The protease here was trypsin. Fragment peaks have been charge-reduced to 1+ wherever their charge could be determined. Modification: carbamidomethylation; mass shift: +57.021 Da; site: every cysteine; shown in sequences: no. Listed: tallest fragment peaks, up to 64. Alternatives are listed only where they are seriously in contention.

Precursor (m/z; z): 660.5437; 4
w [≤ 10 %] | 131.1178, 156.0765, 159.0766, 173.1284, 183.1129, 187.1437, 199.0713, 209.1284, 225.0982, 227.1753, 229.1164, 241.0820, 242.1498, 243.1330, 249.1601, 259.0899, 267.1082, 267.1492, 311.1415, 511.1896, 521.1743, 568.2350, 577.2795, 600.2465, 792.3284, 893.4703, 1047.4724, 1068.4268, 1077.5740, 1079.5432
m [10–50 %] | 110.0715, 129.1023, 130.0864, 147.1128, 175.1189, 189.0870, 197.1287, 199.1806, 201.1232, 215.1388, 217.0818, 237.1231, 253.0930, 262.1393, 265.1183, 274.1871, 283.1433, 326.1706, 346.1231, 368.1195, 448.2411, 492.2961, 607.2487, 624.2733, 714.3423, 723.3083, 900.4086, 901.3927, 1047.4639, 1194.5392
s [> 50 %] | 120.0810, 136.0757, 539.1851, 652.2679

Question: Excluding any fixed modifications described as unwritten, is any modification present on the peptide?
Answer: Negative.

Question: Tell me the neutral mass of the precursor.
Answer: First m/z − 1.00728, then × 4: 2638.146 Da.

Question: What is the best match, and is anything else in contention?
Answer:
1. DHDGNLASEELTYFFGEHESVDK (prob. 99%)

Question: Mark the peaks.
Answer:
110.07 → immonium H
120.08 → immonium F
129.10 → y1-H2O
130.09 → y1-NH3
136.08 → immonium Y
147.11 → y1
159.08 → int(AS)
187.14 → int(LT-CO)
189.09 → int(SE-CO)
197.13 → int(LT-H2O)
199.07 → int(SE-H2O)
215.14 → int(LT)
217.08 → int(SE)
225.10 → a2
237.12 → int(TY-CO)
241.08 → int(EE-H2O)
243.13 → int(EL)
253.09 → b2
259.09 → int(EE)
262.14 → y2
265.12 → int(TY)
267.11 → int(EH)
283.14 → int(YF-CO)
311.14 → int(YF)
346.12 → int(SEE)
368.12 → b3
448.24 → y4
511.19 → a5
521.17 → b5-H2O
539.19 → b5
577.28 → y5
624.27 → a6
652.27 → b6
714.34 → y6
723.31 → b7
792.33 → b8-H2O
900.41 → y8
1047.47 → y9
1068.43 → b10
1194.54 → y10

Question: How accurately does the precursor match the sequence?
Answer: The expected m/z is 660.5438, making the error -0.1 ppm.

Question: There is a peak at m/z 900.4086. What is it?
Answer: Peak at m/z 900.4086, assigned y8: the last 8 residues (GEHESVDK), charge 1+.

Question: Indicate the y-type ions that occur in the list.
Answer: y1, y2, y4, y5, y6, y8, y9 and y10.